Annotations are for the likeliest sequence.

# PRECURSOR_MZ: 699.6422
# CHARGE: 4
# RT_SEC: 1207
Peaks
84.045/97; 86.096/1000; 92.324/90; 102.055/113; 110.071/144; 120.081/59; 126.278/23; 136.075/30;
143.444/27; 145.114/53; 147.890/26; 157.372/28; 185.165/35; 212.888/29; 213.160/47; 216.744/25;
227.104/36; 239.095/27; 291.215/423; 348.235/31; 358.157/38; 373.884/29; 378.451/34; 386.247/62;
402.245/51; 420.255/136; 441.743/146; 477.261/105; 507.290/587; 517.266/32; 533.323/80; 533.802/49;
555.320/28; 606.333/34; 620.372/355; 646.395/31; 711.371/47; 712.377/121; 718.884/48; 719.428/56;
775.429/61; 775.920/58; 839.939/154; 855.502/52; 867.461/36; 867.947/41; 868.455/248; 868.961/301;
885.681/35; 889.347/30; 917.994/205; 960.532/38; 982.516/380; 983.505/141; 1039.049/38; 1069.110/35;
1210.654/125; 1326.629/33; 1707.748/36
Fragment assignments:
- 291.215: y1+
- 420.255: y2+
- 507.290: y3+
- 620.372: y4+
- 719.428: y5+
- 386.247: b3+
- 533.323: b4+
- 646.395: b5+
- 960.532: b8+
- 1210.654: b10+
- 718.884: b12++
- 775.429: b13++
- 839.939: b14++
- 868.455: b15++
- 917.994: b16++
- 982.516: b17++
- 1039.049: b18++
- 402.245: y2-H2O+
- 185.165: int IV-CO
- 213.160: int IV
- 227.104: int PE
- 84.045: imm. E-H2O
- 86.096: imm. L/I
- 102.055: imm. E
- 110.071: imm. H
- 120.081: imm. F
- 868.961: b15++ isotope
Best candidate: [+144.1021]-AGLFLEGQIHPELEGVEIVISEK[+144.1021]
Confidence: secure, 99%
PTMs: an iTRAQ 4-plex tag on the N-terminus and an iTRAQ 4-plex tag on K23; Molecular formula: C122[13C]6H207N29[15N]2O38; Monoisotopic mass: 2794.5360 Da; Intensity explained: 76%; Backbone bonds with an ion: 16 of 22; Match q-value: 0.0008; Neutral mass: 2794.540 Da; Order not shown by the fragments: A1-L3, E6-Q8, I9-H10, P11-E12

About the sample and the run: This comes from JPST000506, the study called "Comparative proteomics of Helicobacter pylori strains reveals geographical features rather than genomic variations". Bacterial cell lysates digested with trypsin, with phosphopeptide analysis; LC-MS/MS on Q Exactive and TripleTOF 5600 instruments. Sample conditions: organism: Helicobacter pylori. The protease here was trypsin.